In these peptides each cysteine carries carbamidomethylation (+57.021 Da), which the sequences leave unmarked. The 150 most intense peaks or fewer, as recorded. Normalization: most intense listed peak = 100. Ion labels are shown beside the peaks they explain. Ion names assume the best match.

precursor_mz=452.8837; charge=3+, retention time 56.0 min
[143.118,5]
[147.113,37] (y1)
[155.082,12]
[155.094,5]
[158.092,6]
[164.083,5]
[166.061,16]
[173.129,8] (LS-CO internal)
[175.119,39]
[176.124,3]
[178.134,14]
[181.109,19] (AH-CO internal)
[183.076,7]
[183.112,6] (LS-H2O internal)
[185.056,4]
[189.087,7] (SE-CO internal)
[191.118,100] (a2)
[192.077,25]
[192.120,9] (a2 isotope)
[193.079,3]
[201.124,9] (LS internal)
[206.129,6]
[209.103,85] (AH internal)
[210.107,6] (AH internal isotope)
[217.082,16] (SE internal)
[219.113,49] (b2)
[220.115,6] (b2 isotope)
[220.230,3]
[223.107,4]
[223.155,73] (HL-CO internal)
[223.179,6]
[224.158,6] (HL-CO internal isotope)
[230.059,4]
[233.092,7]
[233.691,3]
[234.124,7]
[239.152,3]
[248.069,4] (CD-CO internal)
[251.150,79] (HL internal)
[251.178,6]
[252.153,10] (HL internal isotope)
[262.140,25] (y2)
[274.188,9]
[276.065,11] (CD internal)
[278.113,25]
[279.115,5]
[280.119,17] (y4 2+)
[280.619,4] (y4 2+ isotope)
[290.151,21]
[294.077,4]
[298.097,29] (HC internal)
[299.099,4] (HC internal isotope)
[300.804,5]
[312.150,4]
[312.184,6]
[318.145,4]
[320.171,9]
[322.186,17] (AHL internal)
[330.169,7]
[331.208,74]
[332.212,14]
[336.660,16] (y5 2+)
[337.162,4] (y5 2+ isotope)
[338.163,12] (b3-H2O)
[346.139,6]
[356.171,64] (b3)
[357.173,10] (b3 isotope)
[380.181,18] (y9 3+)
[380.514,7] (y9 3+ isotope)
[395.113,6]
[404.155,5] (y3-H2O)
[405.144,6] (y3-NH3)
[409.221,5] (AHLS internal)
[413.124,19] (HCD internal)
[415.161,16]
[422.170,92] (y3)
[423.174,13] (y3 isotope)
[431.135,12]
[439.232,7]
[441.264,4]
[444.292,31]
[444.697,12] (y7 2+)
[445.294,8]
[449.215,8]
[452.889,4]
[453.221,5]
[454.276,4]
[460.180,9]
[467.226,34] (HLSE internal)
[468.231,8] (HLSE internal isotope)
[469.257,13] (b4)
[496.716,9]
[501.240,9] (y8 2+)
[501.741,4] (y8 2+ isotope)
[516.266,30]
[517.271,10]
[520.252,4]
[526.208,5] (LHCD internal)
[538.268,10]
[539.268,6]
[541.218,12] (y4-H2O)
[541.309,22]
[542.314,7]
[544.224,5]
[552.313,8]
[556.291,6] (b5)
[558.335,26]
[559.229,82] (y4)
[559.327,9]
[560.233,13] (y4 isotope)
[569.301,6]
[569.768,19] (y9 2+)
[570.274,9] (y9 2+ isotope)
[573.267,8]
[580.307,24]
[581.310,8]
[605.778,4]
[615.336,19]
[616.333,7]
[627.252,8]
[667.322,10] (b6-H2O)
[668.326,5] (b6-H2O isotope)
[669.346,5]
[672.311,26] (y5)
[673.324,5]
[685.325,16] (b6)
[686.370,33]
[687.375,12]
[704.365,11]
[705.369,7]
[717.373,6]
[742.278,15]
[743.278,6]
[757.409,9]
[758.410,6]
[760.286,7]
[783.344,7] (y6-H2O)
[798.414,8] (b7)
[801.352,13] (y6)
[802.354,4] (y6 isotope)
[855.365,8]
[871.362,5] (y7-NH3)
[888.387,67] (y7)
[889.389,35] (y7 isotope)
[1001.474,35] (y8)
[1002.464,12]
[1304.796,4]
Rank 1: FAHLSELHCDK
Certainty: confident
Chemical formula: C59H89N17O18S; Precursor mass error: +0.0 ppm; Intensity explained: 61%; Backbone bonds with an ion: 9 of 10; Precursor neutral mass: 1355.629 Da; Specificity: one end was not made by the enzyme; Order not fixed by the main ion series: F1-A2

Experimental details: The sample comes from Rattus norvegicus. Liver homogenized in sodium deoxycholate buffer, reduced/alkylated (TCEP, chloroacetamide), trypsin digested, SDB-RPS StageTip cleanup; nanoLC C18 120 min gradient, Q Exactive HF-X DDA top20 HCD positive mode; MaxQuant LFQ. Conditions of this sample: strain: Sprague-Dawley; material: liver; treatment: disulfiram; dose: 100 mg/kg body weight; medium: standard diet; time: 12 weeks. Digestion: trypsin. Dissociation method: HCD.